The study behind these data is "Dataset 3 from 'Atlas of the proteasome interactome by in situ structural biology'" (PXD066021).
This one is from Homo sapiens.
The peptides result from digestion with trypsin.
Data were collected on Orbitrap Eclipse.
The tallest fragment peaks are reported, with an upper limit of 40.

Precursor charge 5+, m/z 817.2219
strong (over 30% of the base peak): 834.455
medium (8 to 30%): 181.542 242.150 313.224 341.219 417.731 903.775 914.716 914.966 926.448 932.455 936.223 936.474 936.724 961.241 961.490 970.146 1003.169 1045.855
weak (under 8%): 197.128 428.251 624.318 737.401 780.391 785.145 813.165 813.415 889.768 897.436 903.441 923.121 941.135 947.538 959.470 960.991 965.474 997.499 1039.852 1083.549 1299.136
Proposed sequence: AGLVSPELHEQLLVAEQAVTGHHDPFSGSQIPLFQAMK
Match confidence: 0.60
Could also be: another sequence or form (0.40)
Precursor neutral mass: 4081.073 Da
Matched peaks: b3 = 242.15 | a4 = 313.22 | b4 = 341.22 | y7(2+) = 417.73 | b5 = 428.25 | y5 = 624.32 | y6 = 737.40 | y7 = 834.46 | y8 = 947.54 | b29(3+) = 1003.17 | b30(3+) = 1045.86 | b31(3+) = 1083.55